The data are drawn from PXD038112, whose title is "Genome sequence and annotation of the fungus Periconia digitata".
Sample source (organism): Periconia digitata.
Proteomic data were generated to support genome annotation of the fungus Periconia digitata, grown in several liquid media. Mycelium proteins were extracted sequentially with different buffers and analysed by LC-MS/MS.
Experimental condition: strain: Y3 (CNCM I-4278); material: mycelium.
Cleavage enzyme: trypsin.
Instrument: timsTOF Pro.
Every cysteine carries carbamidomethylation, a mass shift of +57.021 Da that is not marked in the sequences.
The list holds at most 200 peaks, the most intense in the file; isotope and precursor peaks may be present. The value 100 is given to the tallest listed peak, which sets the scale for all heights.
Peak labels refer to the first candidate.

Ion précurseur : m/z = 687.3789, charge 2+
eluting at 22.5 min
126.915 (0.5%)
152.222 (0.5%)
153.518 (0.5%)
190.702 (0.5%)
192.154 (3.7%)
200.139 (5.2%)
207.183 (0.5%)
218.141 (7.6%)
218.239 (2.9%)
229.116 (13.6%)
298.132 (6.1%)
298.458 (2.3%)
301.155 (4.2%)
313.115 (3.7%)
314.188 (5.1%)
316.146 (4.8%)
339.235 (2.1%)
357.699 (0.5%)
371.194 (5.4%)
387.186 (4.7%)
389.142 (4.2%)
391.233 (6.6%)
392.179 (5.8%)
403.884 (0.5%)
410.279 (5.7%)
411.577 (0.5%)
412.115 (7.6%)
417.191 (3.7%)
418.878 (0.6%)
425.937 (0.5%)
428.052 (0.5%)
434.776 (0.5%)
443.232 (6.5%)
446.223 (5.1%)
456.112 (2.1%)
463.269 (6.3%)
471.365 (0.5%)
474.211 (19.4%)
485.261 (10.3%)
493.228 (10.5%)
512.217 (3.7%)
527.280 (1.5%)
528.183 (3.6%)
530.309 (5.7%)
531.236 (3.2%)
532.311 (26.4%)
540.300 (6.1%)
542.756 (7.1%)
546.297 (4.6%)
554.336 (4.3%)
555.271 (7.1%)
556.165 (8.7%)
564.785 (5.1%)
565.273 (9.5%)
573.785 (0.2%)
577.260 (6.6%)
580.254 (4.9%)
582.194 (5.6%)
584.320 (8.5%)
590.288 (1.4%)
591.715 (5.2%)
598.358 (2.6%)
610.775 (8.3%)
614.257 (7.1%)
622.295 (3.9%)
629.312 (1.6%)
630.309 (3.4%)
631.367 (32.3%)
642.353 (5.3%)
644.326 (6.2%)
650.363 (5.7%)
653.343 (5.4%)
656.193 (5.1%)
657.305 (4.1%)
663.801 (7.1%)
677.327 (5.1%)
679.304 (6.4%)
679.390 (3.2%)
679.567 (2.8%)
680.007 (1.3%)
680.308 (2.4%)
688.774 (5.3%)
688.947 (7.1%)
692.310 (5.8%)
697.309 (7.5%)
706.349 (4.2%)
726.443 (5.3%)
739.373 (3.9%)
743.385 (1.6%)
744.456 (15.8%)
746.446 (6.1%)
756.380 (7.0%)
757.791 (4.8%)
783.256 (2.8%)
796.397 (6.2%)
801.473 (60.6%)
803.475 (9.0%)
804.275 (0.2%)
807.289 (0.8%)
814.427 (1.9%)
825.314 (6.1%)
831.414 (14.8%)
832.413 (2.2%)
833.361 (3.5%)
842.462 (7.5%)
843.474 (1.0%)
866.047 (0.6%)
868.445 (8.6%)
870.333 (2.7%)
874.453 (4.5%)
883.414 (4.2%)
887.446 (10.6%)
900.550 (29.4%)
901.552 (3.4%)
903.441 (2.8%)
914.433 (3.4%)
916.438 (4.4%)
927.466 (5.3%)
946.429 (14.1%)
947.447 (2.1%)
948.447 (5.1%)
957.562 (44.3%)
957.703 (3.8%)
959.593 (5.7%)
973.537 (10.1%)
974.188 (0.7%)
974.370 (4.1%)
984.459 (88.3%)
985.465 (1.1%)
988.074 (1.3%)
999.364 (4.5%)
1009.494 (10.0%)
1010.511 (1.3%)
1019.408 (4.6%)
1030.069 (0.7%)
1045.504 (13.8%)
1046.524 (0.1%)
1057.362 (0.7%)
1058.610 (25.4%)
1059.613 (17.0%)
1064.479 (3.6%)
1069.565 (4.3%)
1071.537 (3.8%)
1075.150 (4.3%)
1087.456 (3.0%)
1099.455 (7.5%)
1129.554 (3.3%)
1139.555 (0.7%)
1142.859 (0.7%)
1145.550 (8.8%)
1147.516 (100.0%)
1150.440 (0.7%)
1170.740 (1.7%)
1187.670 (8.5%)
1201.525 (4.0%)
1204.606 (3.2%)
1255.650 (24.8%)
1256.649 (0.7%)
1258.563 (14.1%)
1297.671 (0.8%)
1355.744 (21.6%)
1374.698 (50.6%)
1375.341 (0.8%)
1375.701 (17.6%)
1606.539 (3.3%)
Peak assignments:
y_6: 532.311
y_7: 631.367
y_8: 744.456
y_9: 801.473
y_10: 900.550
y_11: 957.562
y_12: 1058.610
y_13: 1187.670
b_3: 316.146
b_4: 417.191
b_5: 474.211
b_7: 630.309
b_8: 743.385
b_9: 842.462
y_2-H2O: 200.139
y_8-H2O: 726.443
b_3-H2O: 298.132
b_6-H2O: 555.271
a_5: 446.223
internal ETGV: 387.186
y_10 13C: 901.552
y_12 13C: 1059.613
ID: VSETGVGIVASGVAK (0.99)
Modifications: none | Theoretical neutral mass: 1372.7562 Da | Explained intensity: 27% | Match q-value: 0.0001 | Taxon: Periconia digitata | Cleavage: one end was not made by the enzyme | Stretches of unproven order: V1-S2, A10-K15